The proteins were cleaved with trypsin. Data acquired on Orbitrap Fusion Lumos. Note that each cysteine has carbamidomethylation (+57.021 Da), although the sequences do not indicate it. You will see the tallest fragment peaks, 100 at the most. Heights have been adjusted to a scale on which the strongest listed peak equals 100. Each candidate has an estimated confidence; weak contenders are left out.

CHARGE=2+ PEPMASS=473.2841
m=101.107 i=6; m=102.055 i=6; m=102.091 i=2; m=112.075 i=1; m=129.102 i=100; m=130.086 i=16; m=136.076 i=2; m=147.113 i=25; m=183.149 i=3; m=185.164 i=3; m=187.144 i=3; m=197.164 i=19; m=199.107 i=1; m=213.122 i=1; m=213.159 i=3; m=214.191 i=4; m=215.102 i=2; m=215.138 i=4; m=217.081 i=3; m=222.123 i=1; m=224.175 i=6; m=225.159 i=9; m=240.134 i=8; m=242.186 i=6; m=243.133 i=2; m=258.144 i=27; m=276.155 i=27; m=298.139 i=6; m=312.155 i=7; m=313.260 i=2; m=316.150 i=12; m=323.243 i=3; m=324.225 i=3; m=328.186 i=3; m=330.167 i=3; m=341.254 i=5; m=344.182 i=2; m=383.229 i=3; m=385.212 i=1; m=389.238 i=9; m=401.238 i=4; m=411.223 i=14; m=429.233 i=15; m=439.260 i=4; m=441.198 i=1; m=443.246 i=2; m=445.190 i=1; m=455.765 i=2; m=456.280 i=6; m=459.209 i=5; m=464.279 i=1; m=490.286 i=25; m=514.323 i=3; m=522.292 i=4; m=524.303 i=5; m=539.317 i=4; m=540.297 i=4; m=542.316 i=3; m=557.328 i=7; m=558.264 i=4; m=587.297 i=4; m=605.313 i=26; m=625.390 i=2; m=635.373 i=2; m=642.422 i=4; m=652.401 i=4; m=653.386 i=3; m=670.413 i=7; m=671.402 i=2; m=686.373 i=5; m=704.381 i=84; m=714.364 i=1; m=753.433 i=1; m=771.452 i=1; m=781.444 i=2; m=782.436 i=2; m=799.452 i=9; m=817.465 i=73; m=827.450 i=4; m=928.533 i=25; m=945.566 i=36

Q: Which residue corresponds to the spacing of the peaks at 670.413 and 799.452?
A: Between the peaks lies a gap of 129.039, matching glutamate (E), for which the residue mass is 129.043.

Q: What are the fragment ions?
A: 147.11 = y(1), 276.16 = y(2), 389.24 = y(3), 490.29 = y(4), 605.31 = y(5), 704.38 = y(6), 817.47 = y(7), 242.19 = b(2), 341.25 = b(3), 456.28 = b(4), 557.33 = b(5), 670.41 = b(6), 799.45 = b(7), 129.10 = y(1)-H2O, 130.09 = y(1)-NH3, 258.14 = y(2)-H2O, 587.30 = y(5)-H2O, 686.37 = y(6)-H2O, 344.18 = y(6)-NH3 2+, 224.18 = b(2)-H2O, 225.16 = b(2)-NH3, 323.24 = b(3)-H2O, 324.23 = b(3)-NH3, 539.32 = b(5)-H2O, 540.30 = b(5)-NH3, 652.40 = b(6)-H2O, 653.39 = b(6)-NH3, 781.44 = b(7)-H2O, 101.11 = a(1), 214.19 = a(2), 313.26 = a(3), 464.28 = p-H2O 2+, 185.16 = internal-LV-CO, 187.14 = internal-TI-CO, 213.16 = internal-LV, 215.10 = internal-VD, 215.14 = internal-TI, 217.08 = internal-DT, 243.13 = internal-IE, 298.14 = internal-VDT-H2O, 312.16 = internal-DTI-H2O, 316.15 = internal-VDT, 328.19 = internal-LVD, 330.17 = internal-DTI, 429.23 = internal-LVDT, 459.21 = internal-DTIE, 102.06 = E immonium

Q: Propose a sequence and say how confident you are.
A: KLVDTIEK
Chance of being right: 0.99
Close rivals: none in contention

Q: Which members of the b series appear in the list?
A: b2, b3, b4, b5, b6 and b7.

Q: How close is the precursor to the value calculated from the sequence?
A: Calculated m/z: 473.2844; error: -0.6 ppm.